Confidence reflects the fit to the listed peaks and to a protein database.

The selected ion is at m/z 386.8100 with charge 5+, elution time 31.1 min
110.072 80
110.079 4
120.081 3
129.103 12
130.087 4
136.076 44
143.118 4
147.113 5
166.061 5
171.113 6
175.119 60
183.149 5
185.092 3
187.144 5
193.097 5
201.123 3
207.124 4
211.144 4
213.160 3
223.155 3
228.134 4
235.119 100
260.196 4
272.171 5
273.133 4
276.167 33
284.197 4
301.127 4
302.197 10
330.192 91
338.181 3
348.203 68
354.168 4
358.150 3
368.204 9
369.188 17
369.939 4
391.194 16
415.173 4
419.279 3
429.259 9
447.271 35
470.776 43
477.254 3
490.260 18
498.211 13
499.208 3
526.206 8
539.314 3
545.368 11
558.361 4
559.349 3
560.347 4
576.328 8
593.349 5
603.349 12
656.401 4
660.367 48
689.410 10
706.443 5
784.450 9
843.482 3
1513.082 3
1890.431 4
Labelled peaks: 175.119 (y1 +R); 593.349 (y4 +VYR); 470.776 (y7^2+ +PHI); 235.119 (b2 +HP); 348.203 (b3 +L); 447.271 (b4 +V); 477.254 (y3-NH3); 576.328 (y4-NH3); 689.410 (y5-NH3); 330.192 (b3-H2O); 429.259 (b4-H2O); 207.124 (a2); 183.149 (internal PL-CO); 211.144 (internal PL); 213.160 (internal LV); 273.133 (internal YH-CO); 301.127 (internal YH); 358.150 (internal GYH); 415.173 (internal GGYH); 110.072 (immonium H); 136.076 (immonium Y)
Best candidate: HPLVEGGYHPHIVYRR
Assignment confidence: 99%
Mods: none | Molecular formula: C89H132N28O21 | Monoisotopic mass: 1929.0122 Da | Precursor neutral mass: 1929.014 Da | Order not shown by the fragments: H1-P2, E5-H9, P10-I12, V13-R15

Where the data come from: Derived from Homo sapiens. The peptides result from digestion with trypsin. Precursors were fragmented using HCD.